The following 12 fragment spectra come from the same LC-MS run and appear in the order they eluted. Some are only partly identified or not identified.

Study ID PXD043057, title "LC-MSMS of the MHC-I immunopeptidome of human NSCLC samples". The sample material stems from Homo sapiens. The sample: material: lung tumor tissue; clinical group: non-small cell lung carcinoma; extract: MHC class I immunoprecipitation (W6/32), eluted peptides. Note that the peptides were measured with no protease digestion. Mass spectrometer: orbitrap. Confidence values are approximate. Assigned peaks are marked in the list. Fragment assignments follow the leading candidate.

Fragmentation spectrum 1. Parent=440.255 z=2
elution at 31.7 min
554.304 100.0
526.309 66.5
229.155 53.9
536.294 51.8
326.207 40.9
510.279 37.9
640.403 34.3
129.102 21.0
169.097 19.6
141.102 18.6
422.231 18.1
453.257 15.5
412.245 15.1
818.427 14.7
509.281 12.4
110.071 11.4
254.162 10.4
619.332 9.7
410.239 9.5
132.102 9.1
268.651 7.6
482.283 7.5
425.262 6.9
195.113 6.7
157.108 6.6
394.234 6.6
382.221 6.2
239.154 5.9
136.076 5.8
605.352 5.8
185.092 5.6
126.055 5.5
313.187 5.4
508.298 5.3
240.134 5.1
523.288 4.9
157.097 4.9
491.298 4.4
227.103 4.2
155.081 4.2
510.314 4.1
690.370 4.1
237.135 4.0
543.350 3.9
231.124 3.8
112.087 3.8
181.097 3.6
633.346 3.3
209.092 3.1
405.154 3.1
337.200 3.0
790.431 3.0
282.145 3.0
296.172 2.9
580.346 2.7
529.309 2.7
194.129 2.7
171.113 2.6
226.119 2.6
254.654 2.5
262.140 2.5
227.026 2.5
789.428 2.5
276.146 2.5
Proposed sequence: unidentified

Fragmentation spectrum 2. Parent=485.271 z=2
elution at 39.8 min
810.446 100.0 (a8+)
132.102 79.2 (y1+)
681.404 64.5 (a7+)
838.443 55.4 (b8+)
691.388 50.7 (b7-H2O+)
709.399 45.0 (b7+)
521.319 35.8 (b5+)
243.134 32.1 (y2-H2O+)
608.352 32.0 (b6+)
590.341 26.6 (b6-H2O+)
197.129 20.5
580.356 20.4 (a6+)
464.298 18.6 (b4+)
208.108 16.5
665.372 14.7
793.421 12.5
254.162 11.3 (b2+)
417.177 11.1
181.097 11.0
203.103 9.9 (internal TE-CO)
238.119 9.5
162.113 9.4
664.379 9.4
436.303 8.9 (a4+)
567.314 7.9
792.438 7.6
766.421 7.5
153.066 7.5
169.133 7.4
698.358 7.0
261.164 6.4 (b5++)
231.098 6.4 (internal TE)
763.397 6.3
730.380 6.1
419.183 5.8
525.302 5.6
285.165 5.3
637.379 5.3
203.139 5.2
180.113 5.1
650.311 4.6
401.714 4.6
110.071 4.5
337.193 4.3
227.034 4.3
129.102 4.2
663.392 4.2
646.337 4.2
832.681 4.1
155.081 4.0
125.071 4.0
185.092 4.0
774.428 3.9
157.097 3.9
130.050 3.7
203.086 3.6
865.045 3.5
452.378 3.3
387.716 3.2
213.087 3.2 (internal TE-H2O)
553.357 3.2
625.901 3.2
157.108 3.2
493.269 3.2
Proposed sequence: RPPLGSTEL, probability 95%
Taxon: Homo sapiens

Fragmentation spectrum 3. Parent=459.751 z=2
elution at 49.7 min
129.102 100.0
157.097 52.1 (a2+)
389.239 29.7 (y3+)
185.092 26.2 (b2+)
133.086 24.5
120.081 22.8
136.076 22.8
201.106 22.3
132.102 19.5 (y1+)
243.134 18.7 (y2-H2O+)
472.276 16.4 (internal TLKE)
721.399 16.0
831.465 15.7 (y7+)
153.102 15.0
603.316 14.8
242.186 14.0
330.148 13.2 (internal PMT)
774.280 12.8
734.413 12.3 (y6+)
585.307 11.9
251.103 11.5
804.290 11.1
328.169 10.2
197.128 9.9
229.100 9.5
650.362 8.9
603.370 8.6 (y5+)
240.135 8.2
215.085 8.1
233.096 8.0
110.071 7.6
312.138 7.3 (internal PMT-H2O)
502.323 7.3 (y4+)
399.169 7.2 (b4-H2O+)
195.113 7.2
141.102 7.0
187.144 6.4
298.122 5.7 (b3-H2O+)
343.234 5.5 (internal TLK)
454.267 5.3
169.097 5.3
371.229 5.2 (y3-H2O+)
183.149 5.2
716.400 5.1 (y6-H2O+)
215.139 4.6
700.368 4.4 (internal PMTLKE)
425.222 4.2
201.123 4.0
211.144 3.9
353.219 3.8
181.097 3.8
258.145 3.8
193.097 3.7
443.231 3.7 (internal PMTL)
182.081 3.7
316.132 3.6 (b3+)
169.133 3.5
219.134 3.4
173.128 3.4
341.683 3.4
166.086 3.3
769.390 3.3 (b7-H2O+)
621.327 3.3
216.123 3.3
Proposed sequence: SPMTLKEL, probability 98%
Taxon: Homo sapiens

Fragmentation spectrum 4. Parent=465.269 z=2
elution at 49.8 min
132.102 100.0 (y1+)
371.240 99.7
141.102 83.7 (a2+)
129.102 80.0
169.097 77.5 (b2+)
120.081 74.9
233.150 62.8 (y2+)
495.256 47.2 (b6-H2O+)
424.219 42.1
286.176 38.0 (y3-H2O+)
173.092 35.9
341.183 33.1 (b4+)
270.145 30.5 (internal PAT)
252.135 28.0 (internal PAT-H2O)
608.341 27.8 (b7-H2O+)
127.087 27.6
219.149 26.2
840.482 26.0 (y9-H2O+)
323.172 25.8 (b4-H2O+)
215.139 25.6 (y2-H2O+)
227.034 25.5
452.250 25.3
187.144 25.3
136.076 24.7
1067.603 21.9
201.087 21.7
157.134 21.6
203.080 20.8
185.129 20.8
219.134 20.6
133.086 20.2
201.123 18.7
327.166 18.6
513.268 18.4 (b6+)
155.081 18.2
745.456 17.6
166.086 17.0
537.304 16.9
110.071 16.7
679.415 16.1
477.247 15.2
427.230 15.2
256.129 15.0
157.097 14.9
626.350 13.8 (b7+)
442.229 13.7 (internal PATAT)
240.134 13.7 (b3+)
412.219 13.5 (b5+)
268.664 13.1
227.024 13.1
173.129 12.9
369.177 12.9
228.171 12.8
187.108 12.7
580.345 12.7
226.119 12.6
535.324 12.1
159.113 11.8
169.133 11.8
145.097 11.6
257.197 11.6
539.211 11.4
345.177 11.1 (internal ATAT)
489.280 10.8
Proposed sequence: APATATIATL, probability 99%
Taxon: Homo sapiens

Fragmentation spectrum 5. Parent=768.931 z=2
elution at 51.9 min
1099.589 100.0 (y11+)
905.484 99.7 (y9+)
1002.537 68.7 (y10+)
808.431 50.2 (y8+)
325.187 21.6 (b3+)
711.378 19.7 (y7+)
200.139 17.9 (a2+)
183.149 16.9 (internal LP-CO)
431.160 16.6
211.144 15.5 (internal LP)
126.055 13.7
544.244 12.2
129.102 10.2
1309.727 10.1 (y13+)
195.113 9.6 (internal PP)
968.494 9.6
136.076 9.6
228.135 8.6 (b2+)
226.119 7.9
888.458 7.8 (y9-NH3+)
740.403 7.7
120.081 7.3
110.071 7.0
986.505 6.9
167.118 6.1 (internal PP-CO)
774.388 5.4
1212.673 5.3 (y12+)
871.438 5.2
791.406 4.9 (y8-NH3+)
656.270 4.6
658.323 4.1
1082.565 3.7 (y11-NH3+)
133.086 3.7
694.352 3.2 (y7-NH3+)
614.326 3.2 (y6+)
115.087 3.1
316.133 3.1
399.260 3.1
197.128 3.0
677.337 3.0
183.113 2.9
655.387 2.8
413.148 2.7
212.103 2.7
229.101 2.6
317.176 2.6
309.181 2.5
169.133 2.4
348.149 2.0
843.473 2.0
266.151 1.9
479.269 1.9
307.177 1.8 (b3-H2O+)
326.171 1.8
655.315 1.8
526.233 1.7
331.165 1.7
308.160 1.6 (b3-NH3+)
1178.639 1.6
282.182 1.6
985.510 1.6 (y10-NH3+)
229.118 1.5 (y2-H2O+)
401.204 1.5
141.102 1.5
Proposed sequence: NLPLPPPPPPRGGDL, probability 99%
Taxon: Homo sapiens

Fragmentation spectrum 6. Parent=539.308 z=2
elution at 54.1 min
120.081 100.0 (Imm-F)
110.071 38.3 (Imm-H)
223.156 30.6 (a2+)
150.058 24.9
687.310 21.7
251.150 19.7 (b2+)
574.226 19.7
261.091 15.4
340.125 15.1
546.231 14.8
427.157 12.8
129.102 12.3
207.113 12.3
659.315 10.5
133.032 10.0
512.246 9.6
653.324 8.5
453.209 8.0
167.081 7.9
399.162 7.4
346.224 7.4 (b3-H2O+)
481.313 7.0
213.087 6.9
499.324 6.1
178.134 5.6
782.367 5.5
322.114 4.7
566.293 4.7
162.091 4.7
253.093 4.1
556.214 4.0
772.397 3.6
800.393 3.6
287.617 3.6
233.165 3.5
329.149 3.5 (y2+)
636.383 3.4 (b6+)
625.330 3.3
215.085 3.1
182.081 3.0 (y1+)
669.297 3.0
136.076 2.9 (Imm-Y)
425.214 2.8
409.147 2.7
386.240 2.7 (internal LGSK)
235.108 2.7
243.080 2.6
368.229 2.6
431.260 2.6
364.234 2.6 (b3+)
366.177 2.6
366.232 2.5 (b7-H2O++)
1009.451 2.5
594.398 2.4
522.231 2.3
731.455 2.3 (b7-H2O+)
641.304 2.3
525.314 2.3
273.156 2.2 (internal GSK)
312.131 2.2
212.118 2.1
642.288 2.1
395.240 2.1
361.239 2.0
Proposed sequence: HILGSKLFY, probability 50% / SKGLLHIFY, probability 10%

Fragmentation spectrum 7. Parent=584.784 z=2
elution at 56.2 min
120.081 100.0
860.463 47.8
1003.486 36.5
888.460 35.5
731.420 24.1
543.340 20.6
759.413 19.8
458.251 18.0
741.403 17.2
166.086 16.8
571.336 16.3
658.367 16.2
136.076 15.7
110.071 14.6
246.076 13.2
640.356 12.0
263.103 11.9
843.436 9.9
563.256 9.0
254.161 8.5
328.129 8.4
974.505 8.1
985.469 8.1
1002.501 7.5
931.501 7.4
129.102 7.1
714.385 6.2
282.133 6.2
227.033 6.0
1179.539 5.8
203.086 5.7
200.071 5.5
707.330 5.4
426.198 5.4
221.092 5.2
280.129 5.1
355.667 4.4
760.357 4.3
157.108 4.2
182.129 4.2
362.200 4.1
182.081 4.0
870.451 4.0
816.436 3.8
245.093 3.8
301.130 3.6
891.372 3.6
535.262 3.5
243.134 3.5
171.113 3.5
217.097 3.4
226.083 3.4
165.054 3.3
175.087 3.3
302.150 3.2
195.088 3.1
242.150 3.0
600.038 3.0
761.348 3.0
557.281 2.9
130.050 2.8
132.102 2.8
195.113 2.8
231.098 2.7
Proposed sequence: none found
Part of the spectrum fits: RPFGLSTENF, charge 2, m/z 584.29; its peaks: 166.086 is y1+ | 254.161 is b2+ | 280.129 is y2+ | 458.251 is b4+ | 571.336 is b5+ | 658.367 is b6+ | 759.413 is b7+ | 888.460 is b8+ | 1002.501 is b9+

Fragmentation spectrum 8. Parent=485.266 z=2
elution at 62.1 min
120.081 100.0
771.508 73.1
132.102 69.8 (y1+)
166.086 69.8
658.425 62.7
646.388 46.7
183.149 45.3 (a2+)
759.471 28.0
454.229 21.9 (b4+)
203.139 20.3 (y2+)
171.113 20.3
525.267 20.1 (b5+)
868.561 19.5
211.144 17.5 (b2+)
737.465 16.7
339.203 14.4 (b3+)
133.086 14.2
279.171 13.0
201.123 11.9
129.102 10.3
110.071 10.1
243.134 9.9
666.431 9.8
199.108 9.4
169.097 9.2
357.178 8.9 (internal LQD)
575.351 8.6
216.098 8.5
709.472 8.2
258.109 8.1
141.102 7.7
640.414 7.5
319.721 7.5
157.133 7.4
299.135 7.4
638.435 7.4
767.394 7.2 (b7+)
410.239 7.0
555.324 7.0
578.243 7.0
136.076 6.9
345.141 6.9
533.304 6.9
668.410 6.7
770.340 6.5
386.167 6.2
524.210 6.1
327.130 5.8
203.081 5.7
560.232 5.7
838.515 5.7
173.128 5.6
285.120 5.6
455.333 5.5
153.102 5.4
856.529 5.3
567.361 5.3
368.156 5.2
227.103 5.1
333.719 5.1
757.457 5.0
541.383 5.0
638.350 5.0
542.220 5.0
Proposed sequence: PLQDAELAL, probability 50% / APIQDLEAL, probability 40%
Likely interfering peptide: TPISRLVAL, charge 2, m/z 485.31; its peaks: 199.108 is b2+ | 555.324 is b5+ | 658.425 is y6+ | 668.410 is b6+ | 771.508 is y7+ | 838.515 is b8+ | 868.561 is y8+

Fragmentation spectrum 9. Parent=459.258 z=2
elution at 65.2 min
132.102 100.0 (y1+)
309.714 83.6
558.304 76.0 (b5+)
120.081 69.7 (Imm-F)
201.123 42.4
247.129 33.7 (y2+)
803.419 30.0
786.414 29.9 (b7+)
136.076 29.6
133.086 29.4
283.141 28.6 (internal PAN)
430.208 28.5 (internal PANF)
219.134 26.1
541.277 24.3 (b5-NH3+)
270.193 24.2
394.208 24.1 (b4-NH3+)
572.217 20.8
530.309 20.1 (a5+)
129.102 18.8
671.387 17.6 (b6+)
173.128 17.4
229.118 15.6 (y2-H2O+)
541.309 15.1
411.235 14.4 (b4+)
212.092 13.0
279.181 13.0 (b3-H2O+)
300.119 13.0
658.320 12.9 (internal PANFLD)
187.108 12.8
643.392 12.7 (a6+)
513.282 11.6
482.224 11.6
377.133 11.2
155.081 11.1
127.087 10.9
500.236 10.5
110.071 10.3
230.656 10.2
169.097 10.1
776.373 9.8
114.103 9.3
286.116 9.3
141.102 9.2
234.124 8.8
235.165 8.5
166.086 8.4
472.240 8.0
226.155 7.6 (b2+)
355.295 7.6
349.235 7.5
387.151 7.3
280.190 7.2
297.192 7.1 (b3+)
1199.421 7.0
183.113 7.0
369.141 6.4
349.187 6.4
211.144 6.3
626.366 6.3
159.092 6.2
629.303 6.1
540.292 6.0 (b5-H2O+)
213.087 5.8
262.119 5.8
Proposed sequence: KPANFLDL, probability 95%
Taxon: Homo sapiens

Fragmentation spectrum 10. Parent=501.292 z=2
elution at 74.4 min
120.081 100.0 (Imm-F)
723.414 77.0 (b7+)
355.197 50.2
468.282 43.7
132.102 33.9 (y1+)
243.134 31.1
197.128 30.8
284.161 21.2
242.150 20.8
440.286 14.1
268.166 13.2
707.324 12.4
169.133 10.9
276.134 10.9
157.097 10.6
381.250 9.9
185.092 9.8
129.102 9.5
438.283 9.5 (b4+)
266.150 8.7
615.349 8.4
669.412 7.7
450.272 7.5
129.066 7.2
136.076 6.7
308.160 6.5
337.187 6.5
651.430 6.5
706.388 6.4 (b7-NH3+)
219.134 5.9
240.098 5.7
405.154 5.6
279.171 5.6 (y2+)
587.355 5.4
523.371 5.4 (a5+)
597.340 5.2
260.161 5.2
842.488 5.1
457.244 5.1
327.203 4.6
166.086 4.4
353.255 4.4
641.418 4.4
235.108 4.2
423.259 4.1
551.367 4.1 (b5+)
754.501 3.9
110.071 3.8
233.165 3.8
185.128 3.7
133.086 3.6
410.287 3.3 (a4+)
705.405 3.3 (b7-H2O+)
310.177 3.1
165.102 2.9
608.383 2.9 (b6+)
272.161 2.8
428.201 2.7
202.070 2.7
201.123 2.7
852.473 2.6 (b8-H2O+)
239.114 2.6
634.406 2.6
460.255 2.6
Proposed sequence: RPALIGDFL, probability 95%
Taxon: Homo sapiens

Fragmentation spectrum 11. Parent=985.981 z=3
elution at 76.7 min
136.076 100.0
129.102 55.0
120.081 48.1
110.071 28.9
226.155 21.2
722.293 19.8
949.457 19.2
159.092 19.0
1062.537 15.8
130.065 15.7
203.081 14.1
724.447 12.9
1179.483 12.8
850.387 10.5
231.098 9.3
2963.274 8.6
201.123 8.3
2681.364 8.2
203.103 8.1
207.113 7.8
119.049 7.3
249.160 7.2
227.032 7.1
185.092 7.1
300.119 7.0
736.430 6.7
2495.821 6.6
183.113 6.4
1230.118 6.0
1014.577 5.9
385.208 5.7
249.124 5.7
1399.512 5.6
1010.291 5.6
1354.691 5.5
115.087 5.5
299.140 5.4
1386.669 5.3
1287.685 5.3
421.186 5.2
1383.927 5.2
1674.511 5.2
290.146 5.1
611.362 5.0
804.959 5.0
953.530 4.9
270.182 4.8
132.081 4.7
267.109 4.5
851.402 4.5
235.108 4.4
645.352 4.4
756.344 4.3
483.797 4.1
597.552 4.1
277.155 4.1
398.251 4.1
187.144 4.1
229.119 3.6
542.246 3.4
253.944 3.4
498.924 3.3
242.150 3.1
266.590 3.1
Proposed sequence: no reliable match

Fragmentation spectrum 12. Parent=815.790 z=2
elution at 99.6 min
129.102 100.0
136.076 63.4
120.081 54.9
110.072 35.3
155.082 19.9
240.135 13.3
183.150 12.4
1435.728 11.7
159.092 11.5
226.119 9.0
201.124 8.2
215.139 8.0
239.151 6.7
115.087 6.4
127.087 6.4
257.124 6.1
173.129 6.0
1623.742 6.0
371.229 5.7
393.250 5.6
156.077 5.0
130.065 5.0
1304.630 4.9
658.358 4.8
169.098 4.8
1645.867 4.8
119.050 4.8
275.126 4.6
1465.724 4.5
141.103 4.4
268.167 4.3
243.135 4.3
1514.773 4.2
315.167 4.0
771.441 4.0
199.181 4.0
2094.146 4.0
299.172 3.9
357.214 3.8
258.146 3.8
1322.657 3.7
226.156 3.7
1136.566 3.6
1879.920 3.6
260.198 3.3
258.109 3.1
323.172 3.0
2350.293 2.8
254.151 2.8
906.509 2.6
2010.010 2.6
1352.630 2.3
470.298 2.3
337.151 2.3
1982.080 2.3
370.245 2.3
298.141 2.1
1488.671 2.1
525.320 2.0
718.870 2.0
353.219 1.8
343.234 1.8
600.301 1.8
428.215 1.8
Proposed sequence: no peptide assigned